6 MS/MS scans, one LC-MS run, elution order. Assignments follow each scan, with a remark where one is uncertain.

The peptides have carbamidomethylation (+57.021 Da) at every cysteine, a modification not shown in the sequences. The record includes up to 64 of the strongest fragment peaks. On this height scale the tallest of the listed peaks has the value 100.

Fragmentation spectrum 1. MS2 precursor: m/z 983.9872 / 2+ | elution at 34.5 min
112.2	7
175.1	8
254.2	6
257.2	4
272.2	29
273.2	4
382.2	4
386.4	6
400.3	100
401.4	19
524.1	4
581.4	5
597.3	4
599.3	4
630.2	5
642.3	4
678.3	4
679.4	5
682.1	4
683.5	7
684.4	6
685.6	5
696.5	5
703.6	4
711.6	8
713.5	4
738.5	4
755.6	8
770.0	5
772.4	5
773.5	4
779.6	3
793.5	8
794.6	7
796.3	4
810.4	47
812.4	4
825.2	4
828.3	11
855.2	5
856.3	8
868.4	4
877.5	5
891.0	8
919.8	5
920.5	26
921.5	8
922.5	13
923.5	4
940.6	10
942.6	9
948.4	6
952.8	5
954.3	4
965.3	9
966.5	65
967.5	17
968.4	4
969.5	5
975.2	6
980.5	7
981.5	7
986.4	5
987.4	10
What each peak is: [(400.3, "y3"), (401.4, "y3 iso1"), (980.5, "y9"), (683.5, "y6"), (386.4, "b3"), (969.5, "b9-NH3"), (986.4, "b9"), (257.2, "b2"), (812.4, "y7"), (382.2, "y3-H2O"), (642.3, "b5"), (713.5, "b6")]
Peptide candidates:
  KQEQQAGSEPAEPADPRK at M+1 (confidence 0.99)
Modified residues: none; Share of listed intensity explained: 27%

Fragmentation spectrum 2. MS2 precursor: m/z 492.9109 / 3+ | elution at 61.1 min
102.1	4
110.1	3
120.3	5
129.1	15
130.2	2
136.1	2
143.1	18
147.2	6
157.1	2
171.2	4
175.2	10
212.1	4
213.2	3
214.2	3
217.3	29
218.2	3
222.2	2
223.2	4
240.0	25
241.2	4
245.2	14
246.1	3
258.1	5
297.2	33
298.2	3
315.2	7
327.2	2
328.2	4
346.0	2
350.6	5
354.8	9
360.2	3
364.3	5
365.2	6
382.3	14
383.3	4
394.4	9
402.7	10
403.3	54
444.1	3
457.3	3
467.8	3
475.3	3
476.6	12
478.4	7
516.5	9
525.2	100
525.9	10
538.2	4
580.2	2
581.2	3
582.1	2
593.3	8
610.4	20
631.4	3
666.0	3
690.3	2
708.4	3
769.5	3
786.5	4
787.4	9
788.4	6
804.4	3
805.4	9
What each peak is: [(525.2, "y8 2+ or b5"), (403.3, "y6 2+"), (297.2, "b3-H2O or y4 2+"), (240.0, "y3 2+ or b2-H2O"), (610.4, "y10 2+"), (476.6, "y7 2+"), (175.2, "y1"), (805.4, "y6"), (394.4, "y6-H2O 2+"), (787.4, "y6-H2O"), (516.5, "y8-H2O 2+"), (354.8, "y5 2+"), (593.3, "y4"), (478.4, "y3"), (315.2, "b3"), (258.1, "b2"), (102.1, "a1"), (769.5, "b7"), (708.4, "y5"), (690.3, "y5-H2O")]
Peptide candidates:
  EQGIPFPN[+0.9840]DFRR (confidence 0.98)
Modified residues: deamidation on N8; Share of listed intensity explained: 59%

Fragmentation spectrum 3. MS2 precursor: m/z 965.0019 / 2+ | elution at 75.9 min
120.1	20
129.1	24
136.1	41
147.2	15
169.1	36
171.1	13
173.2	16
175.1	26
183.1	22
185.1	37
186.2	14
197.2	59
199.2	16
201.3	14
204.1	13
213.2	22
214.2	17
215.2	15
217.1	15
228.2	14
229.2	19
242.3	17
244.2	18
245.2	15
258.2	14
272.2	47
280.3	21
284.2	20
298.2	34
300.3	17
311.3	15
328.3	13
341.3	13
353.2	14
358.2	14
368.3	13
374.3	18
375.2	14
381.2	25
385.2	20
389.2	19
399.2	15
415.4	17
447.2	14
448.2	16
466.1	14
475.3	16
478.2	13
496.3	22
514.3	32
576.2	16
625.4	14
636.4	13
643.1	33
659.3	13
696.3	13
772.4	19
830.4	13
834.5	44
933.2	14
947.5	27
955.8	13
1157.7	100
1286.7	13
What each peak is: [(1157.7, "y10"), (197.2, "b2"), (272.2, "y2"), (834.5, "y7"), (136.1, "Imm-Y"), (169.1, "a2"), (298.2, "b3"), (514.3, "b5"), (947.5, "y8"), (175.1, "y1"), (381.2, "b4-H2O"), (496.3, "b5-H2O"), (280.3, "b3-H2O"), (385.2, "y3"), (772.4, "b7"), (399.2, "b4"), (625.4, "b6-H2O"), (368.3, "y3-NH3"), (1286.7, "y11")]
Peptide candidates:
  [+26.0157]-VATTDEEPILGQTYLPR (confidence 0.85)
  none of these (confidence 0.15)
Modified residues: an acetaldehyde adduct on the N-terminus; Share of listed intensity explained: 45%

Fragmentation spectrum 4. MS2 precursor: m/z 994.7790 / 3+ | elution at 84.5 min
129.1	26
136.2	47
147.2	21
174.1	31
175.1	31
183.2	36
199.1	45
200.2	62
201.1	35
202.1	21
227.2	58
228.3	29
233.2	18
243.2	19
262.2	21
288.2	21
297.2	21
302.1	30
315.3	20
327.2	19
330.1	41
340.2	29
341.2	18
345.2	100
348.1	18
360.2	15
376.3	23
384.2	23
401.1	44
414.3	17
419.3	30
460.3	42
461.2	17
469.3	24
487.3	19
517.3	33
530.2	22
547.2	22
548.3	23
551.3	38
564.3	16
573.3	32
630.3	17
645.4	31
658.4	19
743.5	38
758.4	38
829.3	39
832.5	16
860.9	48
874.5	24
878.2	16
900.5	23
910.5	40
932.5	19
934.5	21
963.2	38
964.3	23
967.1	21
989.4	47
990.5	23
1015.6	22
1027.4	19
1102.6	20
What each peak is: [(860.9, "y16 2+"), (401.1, "b3-H2O or y7 2+"), (330.1, "b2-H2O"), (910.5, "y17 2+"), (551.3, "y5"), (175.1, "y1"), (645.4, "y18 3+"), (419.3, "b3"), (548.3, "b4"), (530.2, "b4-H2O"), (262.2, "y2"), (967.1, "y18 2+"), (658.4, "b6-H2O"), (1027.4, "y9 or b19 2+"), (348.1, "b2"), (832.5, "y15 2+")]
Peptide candidates:
  EW[+31.9898]AEAGFLNIVGGCCGTTPEHIAAM[+15.9949]SR (confidence 0.40)
  none of these (confidence 0.60)

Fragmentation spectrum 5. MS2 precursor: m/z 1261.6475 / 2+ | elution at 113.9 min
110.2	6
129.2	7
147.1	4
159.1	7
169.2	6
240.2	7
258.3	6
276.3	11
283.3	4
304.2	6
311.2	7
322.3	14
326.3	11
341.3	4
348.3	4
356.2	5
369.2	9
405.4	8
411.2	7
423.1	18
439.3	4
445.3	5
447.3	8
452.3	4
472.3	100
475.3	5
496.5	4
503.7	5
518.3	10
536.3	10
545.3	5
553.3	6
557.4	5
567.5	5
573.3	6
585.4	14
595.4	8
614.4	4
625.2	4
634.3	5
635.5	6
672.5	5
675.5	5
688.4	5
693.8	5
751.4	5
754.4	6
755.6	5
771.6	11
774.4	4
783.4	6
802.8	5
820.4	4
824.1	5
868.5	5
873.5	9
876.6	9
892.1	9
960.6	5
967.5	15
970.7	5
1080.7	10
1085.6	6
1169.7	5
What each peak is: [(472.3, "y4"), (423.1, "b4"), (967.5, "b8"), (322.3, "b3"), (585.4, "y5"), (771.6, "y6"), (276.3, "y2"), (536.3, "b5"), (1080.7, "b9"), (518.3, "b5-H2O"), (405.4, "b4-H2O"), (129.2, "y1-H2O"), (159.1, "Imm-W"), (258.3, "y2-H2O"), (1085.6, "y9"), (304.2, "b3-H2O"), (110.2, "Imm-H"), (754.4, "b6"), (868.5, "b7"), (1169.7, "y19 2+"), (567.5, "y5-H2O"), (970.7, "y8"), (147.1, "y1")]
Peptide candidates:
  AIHTLW[+31.9898]NVLDELDQAWLPVEK (confidence 0.90)
Modified residues: dioxidation on W6; Share of listed intensity explained: 55%

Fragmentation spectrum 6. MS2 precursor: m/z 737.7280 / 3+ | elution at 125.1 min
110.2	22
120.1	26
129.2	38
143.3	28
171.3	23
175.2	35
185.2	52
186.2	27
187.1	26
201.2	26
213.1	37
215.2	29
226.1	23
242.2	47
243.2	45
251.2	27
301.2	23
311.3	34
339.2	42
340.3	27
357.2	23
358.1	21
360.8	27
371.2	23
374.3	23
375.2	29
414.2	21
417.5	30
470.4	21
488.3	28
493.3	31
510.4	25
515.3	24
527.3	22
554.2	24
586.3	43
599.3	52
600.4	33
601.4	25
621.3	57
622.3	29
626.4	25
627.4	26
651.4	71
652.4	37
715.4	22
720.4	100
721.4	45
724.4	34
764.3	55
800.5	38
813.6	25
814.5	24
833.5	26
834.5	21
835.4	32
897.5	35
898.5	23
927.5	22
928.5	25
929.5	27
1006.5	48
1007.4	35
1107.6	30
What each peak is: [(720.4, "b6"), (651.4, "y5"), (621.3, "b5"), (764.3, "y6"), (1006.5, "y9"), (721.4, "b6 iso1"), (652.4, "y5 iso1"), (1007.4, "y9 iso1"), (175.2, "y1"), (311.3, "b5 2+"), (835.4, "y7"), (493.3, "b4"), (417.5, "b7 2+"), (622.3, "b5 iso1"), (375.2, "y3"), (488.3, "y4"), (360.8, "b6 2+"), (251.2, "b2"), (833.5, "b7"), (510.4, "b9 2+"), (357.2, "y3-H2O"), (470.4, "y4-H2O")]
Peptide candidates:
  HIEIQVLADGQGNAIYLAER at M+1 (confidence 0.90)
Modified residues: none; Share of listed intensity explained: 41%

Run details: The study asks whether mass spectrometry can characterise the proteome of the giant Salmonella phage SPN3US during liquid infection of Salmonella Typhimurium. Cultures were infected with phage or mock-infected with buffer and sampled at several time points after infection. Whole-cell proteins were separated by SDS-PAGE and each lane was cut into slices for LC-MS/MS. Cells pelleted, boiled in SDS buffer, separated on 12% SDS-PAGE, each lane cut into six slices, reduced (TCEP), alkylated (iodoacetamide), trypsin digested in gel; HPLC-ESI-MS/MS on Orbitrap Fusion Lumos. Recorded for this sample: organism: Salmonella enterica serovar Typhimurium; material: cells; medium: M9CA medium with glucose. Enzyme: trypsin. Acquisition instrument: Orbitrap Fusion Lumos. MS2 resolution: low (0.5 m/z tolerance).